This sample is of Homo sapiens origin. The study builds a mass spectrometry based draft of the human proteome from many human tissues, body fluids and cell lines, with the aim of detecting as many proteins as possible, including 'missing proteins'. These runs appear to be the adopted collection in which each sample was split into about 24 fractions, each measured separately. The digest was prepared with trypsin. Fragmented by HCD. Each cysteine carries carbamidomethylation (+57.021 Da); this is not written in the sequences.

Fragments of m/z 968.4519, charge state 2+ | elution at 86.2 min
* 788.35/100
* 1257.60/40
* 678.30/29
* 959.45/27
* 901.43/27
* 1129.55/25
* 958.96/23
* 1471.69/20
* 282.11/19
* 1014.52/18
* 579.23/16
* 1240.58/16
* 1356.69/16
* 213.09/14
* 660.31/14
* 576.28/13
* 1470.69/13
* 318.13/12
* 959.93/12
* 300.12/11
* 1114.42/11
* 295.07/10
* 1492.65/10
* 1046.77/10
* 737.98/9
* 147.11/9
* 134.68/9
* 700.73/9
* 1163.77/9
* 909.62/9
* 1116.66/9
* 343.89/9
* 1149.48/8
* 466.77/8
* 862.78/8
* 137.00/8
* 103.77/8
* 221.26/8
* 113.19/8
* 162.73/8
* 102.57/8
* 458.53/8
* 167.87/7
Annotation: {"147.11": "y1+", "213.09": "internal PD", "576.28": "y4+", "788.35": "y6+", "901.43": "y7+", "959.45": "precursor-H2O++", "959.93": "precursor-NH3++", "1014.52": "y8+", "1129.55": "y9+", "1240.58": "y10-NH3+", "1257.60": "y10+", "1356.69": "y11+", "1470.69": "y12+", "1471.69": "y12+ 13C"}
Possible identities:
1. [+43.0058]-STSFNVQDLLPDHEYK - fairly high
Mods: carbamylation on the N-terminus | Molecular formula: C85H126N22O30 | Backbone bonds with an ion: 9 of 15 | Protein match: Myosin light chain kinase, smooth muscle (MYLK, Q15746) | Position in protein: 1386-1401 | Organism: Homo sapiens | Neutral mass: 1934.889 Da